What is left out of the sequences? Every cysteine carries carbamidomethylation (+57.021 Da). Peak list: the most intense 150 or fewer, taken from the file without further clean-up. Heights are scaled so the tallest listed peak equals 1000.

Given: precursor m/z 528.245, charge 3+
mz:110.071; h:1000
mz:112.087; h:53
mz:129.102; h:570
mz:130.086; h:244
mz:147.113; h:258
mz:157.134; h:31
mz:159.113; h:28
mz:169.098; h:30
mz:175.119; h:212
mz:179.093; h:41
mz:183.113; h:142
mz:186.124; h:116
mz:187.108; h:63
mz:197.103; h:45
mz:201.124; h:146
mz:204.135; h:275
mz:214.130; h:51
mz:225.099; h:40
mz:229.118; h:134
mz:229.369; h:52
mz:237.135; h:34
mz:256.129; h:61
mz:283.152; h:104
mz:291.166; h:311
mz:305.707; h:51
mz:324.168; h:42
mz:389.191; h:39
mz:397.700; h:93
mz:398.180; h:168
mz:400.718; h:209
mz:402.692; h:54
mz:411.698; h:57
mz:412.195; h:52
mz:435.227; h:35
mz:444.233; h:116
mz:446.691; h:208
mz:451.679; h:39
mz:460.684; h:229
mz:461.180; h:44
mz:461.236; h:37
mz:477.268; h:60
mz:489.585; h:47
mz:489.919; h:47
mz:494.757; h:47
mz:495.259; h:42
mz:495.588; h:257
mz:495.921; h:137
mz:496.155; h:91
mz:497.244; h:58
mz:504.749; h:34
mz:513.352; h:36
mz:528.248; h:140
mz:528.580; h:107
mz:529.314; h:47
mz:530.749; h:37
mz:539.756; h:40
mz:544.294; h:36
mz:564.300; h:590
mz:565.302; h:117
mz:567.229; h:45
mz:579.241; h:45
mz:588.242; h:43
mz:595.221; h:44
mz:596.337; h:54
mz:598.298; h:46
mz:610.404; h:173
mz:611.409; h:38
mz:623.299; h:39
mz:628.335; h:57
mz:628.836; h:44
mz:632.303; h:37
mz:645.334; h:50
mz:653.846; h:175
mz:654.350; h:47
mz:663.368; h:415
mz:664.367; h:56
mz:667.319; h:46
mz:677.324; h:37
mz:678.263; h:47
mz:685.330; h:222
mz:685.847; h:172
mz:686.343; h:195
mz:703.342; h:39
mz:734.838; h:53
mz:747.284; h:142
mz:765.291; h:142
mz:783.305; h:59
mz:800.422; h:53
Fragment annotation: 147.11 = y1 +K, 204.14 = y2 +G, 291.17 = y3 +S, 477.27 = y5 +SV, 564.30 = y6 +S, 663.37 = y7 +V, 800.42 = y8 +H, 400.72 = y8²⁺, 444.23 = y9²⁺ +S, 494.76 = y10²⁺ +T, 544.29 = y11²⁺ +V, 214.13 = b2 +RG, 496.16 = b4 +S[Phospho]D, 595.22 = b5 +V, 783.31 = b7 +TS, 460.68 = b8²⁺ +H, 129.10 = y1-H2O, 130.09 = y1-NH3, 186.12 = y2-H2O, 187.11 = y2-NH3, 435.23 = y9-H2O²⁺, 197.10 = b2-NH3, 283.15 = b3-H3PO4, 398.18 = b4-H3PO4, 497.24 = b5-H3PO4, 598.30 = b6-H3PO4, 678.26 = b6-H2O, 685.33 = b7-H3PO4, 765.29 = b7-H2O, 411.70 = b8-H3PO4²⁺, 451.68 = b8-H2O²⁺, 461.24 = b9-H3PO4²⁺, 504.75 = b10-H3PO4²⁺, 588.24 = b11-H2O²⁺, 567.23 = a5, 495.59 = parent-H3PO4³⁺, 528.25 = parent³⁺, 183.11 = int VT-H2O, 201.12 = int VT, 225.10 = int SH, 237.14 = int HV, 324.17 = int SHV, 110.07 = imm H, 112.09 = imm R-NH3, 495.26 = y10²⁺ 13C, 495.92 = parent-H3PO4³⁺ 13C, 528.58 = parent³⁺ 13C, 565.30 = y6 13C, 664.37 = y7 13C
Putative peptide: RGS[Phospho]DVTSHVSSVSGK (very strong)
Mods: phosphorylation on S3; Theoretical neutral mass: 1581.7148 Da; Cleavages seen: 11 of 14; Source protein: Protein kinase domain-containing protein (CELE_M03C11.1, Q21483); Precursor neutral mass: 1581.713 Da; Order taken from the database: R1-G2, S3-D4, S11-V12

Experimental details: The sample analysed here came from Caenorhabditis elegans. The study asks how C. elegans encodes a learned salt concentration, and seeks neuronal targets of the kinase PKC-1. Neuron-specific proteins were biotinylated by pan-neuronal TurboID and enriched with streptavidin. Total and phosphopeptide profiles were then compared between pkc-1 loss-of-function mutants and worms expressing gain-of-function pkc-1 pan-neuronally, in triplicate. Recorded for this sample: material: whole animals, neuronal proteins labelled by TurboID; genotype: pan-neuronal pkc-1(A160E) gain of function; pan-neuronal TurboID; time: young adult; extract: streptavidin-enriched proteins, phosphopeptides. Protease: trypsin. Peptides were fragmented with HCD and the spectra were recorded on Q Exactive HF.